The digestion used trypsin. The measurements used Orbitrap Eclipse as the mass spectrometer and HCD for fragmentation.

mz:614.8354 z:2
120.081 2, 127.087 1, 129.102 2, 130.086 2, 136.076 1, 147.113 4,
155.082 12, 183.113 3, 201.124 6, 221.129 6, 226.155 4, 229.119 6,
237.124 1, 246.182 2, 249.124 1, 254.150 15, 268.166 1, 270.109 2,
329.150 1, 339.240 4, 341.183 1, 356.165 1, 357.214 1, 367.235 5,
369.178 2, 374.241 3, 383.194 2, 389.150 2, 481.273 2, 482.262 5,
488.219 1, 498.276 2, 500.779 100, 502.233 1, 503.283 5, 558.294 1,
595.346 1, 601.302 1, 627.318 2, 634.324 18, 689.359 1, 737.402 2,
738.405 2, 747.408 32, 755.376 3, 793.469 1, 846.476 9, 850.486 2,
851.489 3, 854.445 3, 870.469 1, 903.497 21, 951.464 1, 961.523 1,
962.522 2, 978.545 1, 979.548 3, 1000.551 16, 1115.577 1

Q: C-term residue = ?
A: Lysine, K.

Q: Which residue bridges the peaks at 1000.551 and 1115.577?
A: A difference of 115.026 is observed; it matches aspartate (D), residue mass 115.027.

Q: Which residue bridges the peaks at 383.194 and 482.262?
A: Subtraction gives 99.068, which matches the residue mass of valine (V) (99.068).

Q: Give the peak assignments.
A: y_1+ 147.11; y_2+ 246.18; y_3+ 374.24; y_4+ 503.28; y_5+ 634.32; y_6+ 747.41; y_7+ 846.48; y_8+ 903.50; y_9+ 1000.55; y_9++ 500.78; y_10+ 1115.58; y_10++ 558.29; b_2+ 229.12; b_4+ 383.19; b_5+ 482.26; b_6+ 595.35; y_1-H2O+ 129.10; y_1-NH3+ 130.09; y_3-NH3+ 357.21; a_2+ 201.12; internal PG-CO 127.09; internal PG 155.08; internal PGV 254.15; internal DPG 270.11; internal PGVI 367.24; internal DPGV 369.18; internal MEQ 389.15; internal MEQV 488.22; internal PGVIM 498.28; internal IMEQ 502.23; internal PGVIME 627.32

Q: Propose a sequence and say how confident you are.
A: LDPGVIMEQVK
Certainty: very high, 99%

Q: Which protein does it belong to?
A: Mitochondrial import inner membrane translocase subunit (Timm13, A0A3L7HHK7), residues 17 to 27.

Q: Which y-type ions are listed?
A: y1, y2, y3, y4, y5, y6, y7, y8, y9 and y10.

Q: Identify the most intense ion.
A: The ion y_9++ accounts for m/z 500.779: the last 9 residues (PGVIMEQVK), charge 2+.

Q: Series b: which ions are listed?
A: b2, b4, b5 and b6.